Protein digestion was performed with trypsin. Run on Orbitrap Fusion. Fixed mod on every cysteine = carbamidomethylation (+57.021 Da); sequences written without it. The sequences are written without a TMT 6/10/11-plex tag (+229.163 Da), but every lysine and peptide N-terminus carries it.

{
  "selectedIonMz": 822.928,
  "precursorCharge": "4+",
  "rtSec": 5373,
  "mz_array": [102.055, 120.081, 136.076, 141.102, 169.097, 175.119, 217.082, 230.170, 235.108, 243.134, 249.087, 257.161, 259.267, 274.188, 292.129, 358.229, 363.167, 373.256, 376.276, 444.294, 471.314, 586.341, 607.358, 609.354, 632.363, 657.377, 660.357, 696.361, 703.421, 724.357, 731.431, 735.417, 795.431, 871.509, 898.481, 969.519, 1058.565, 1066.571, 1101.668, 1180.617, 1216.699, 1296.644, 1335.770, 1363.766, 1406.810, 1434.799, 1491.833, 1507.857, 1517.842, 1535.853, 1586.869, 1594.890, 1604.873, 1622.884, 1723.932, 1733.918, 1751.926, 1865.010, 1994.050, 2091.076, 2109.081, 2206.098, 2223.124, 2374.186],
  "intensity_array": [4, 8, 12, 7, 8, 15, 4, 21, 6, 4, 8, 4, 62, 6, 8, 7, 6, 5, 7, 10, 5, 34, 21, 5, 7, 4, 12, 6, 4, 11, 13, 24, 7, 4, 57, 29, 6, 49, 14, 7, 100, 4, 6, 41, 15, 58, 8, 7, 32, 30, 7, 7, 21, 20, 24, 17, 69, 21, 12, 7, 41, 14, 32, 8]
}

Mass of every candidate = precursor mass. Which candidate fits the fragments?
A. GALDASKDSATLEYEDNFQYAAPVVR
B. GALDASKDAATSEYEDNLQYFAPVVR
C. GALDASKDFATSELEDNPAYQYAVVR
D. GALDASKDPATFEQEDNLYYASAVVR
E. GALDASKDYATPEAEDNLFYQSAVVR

Option: C; peptide: GALDASKDFATSELEDNPAYQYAVVR. b and y ions matched in the spectrum: 9 for A, 9 for B, 25 for C, 10 for D and 11 for E.

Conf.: 99%
Explained peaks:
1216.699,b(8)
1751.926,b(13)
1434.799,b(10)
898.481,y(7)
1066.571,y(9)
1363.766,b(9)
2109.081,b(16)
586.341,b(4)
1517.842,b(11)-H2O
2223.124,b(17)
1535.853,b(11)
969.519,y(8)
735.417,y(6)
1723.932,a(13)
1865.010,b(14)
230.170,intact tag
607.358,y(5)
1604.873,b(12)-H2O
1622.884,b(12)
1733.918,b(13)-H2O
175.119,y(1)
1406.810,a(10)
1101.668,b(7)
2206.098,b(17)-NH3
136.076,immonium Y
1994.050,b(15)
444.294,y(4)
2374.186,b(19)-NH3
292.129,YQ internal
120.081,immonium F
169.097,PA internal
1507.857,a(11)
2091.076,b(16)-H2O
1594.890,a(12)
1180.617,y(10)
141.102,PA-CO internal
358.229,b(2)
274.188,y(2)
235.108,AY internal
363.167,AYQ internal
1335.770,a(9)
471.314,b(3)
373.256,y(3)
257.161,y(2)-NH3
102.055,immonium E
243.134,EL internal
217.082,SE internal
657.377,b(5)